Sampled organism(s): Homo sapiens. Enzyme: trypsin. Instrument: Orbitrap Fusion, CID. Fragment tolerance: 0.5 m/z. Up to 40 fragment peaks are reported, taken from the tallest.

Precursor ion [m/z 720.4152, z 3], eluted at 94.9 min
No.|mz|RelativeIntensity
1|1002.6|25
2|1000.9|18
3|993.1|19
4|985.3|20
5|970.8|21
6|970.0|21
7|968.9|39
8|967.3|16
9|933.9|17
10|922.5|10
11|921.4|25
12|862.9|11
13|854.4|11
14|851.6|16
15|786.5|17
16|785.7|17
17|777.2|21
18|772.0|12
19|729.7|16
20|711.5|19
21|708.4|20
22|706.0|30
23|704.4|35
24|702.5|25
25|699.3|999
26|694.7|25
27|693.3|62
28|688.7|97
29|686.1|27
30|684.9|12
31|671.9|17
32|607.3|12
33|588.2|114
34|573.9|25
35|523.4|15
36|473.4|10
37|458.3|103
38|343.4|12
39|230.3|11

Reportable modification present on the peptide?
Yes, a TMT 6/10/11-plex tag on the N-terminus, a TMT 6/10/11-plex tag on K6 and oxidation on M15.

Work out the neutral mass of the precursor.
In daltons, 2158.224, from (m/z − 1.00728) × 3.

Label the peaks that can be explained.
y_6 at 702.5 | b_7^2 at 588.2 | b_9^2 +PV at 686.1

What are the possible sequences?
(+229.16)-SASVNK(+229.16)EPVSLPGIM(+15.99)R, 99%

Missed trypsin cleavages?
Yes, 1: after K6.

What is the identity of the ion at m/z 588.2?
m/z 588.2 represents b_7^2, namely the first 7 residues (SASVNKE), charge 2+.

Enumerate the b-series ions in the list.
b7 and b9.